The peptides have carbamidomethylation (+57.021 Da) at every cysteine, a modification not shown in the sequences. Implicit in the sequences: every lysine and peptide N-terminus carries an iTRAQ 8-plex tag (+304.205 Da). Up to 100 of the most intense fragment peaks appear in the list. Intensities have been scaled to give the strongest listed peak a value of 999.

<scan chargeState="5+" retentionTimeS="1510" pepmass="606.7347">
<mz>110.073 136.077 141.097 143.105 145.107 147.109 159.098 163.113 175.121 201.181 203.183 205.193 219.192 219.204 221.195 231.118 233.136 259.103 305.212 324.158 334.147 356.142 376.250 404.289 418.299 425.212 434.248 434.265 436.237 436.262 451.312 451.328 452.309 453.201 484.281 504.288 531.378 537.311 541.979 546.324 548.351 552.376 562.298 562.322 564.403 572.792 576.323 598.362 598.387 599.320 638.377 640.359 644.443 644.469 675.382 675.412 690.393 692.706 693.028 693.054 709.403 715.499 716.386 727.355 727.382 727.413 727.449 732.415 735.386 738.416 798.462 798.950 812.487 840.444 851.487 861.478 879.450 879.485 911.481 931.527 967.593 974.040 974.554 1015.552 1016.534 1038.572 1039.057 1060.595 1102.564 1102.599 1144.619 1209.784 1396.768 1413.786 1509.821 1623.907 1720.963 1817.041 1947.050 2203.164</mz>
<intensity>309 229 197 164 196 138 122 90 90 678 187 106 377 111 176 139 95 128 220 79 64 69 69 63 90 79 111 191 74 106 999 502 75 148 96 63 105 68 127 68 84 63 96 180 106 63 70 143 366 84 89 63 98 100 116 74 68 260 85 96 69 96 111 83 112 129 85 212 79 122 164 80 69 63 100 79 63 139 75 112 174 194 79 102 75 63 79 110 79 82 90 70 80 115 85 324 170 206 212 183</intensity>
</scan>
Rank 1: EQLGFHQLRPLPPEEAGVEFK
How sure: 0.99
Molecular formula: C125[13C]14H217N35[15N]2O38; Monoisotopic mass: 3028.6596 Da; Precursor error: -7.4 ppm; Share of listed intensity explained: 35%; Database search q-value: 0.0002; Precursor neutral mass: 3028.637 Da; Order not shown by the fragments: L3-G4, L8-R9, P13-E14, V18-E19
Ions assigned:
110.07,immonium H
305.21,cleaved tag
356.14,internal PEE
434.25,b1
451.31,y1
504.29,b10^3
541.98,b11^3
562.32,b2
598.39,y2
692.71,b15^3
716.39,b16^3
732.42,b4
735.39,b17^3
851.49,a5
861.48,b5-H2O
879.49,b5
974.04,b14^2
1016.53,b6
1038.57,b15^2
1102.60,b17^2
1144.62,b7
1396.77,b9-NH3
1413.79,b9
1623.91,b11
1720.96,b12
1947.05,b14

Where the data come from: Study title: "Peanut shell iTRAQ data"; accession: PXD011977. Biological source: Arachis hypogaea. The sample: run type: fraction series; material: shell; extract: high-pH reversed-phase peptide fraction; itraq channels: mixed treatment conditions. The digestion used trypsin. Mass spectrometer: TripleTOF 5600.